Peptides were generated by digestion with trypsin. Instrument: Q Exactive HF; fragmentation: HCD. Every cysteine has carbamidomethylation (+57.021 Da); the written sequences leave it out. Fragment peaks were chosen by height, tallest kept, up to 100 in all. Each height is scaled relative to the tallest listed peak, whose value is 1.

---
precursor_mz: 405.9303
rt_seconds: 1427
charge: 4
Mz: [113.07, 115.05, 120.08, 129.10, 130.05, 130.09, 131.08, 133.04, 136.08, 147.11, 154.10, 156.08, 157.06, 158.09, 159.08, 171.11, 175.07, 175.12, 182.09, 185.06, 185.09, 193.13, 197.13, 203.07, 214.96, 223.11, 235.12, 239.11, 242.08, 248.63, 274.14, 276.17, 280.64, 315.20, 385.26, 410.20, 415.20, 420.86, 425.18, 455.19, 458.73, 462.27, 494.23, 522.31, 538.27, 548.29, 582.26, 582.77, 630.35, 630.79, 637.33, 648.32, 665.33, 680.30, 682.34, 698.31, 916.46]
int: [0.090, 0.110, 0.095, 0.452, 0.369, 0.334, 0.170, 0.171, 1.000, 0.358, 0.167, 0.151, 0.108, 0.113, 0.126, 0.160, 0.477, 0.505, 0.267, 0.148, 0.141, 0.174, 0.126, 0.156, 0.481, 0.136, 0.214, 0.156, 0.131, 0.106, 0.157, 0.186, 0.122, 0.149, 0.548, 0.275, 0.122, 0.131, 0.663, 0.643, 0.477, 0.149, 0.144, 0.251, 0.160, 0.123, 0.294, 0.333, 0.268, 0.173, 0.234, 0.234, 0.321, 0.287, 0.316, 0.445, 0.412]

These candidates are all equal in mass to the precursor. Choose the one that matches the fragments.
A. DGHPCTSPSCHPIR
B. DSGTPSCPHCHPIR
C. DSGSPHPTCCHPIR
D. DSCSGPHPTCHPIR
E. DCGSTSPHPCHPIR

DSGTPSCPHCHPIR, listed as B.

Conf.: firm, 99%
Matched peaks: y3 at 385.26, y1 at 175.12, a2 at 175.07, y7^2+ at 458.73, y7 at 916.46, y9^2+ isotope at 582.77, y5-17 at 665.33, y5 at 682.34, y9^2+ at 582.26, y6^2+ at 410.20, y4 at 522.31, y3^2+ at 193.13, y10^2+ at 630.79, imm C(cam) at 133.04, b2 at 203.07, b2-18 at 185.06, b3-18 at 242.08, y10^3+ at 420.86, y1-17 at 158.09